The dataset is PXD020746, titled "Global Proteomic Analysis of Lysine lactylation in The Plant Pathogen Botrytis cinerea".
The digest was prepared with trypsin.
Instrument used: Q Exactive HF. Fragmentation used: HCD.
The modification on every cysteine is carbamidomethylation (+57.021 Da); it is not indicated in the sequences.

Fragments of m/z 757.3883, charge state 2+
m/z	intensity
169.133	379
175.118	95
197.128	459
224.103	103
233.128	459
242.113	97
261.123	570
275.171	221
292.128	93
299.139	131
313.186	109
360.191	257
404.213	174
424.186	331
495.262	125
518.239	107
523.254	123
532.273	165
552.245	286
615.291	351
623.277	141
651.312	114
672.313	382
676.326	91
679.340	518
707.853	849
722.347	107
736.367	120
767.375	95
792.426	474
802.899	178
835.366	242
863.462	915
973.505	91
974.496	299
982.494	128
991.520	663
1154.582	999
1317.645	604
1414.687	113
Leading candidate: VPYYQALFQEGAK (99%)
Formula: C72H104N16O20
Calculated mass: 1512.7613 Da
Error: +0.5 ppm
Share of listed intensity explained: 84%
Bonds covered: 10 of 12
Observed mass: 1512.762 Da
Order not fixed by the main ion series: G11-K13
Ions assigned: [(169.133, "a2"), (197.128, "b2"), (233.128, "PY-CO internal"), (261.123, "PY internal"), (275.171, "y3"), (292.128, "YQ internal"), (313.186, "QAL internal"), (360.191, "b3"), (404.213, "y4"), (424.186, "PYY internal"), (495.262, "a4"), (523.254, "b4"), (532.273, "y5"), (552.245, "PYYQ internal"), (623.277, "PYYQA internal"), (651.312, "b5"), (679.340, "y6"), (707.853, "y12++"), (722.347, "b6"), (736.367, "PYYQAL internal"), (792.426, "y7"), (863.462, "y8"), (973.505, "y9-H2O"), (974.496, "y9-NH3"), (982.494, "b8"), (991.520, "y9"), (1154.582, "y10"), (1317.645, "y11"), (1414.687, "y12")]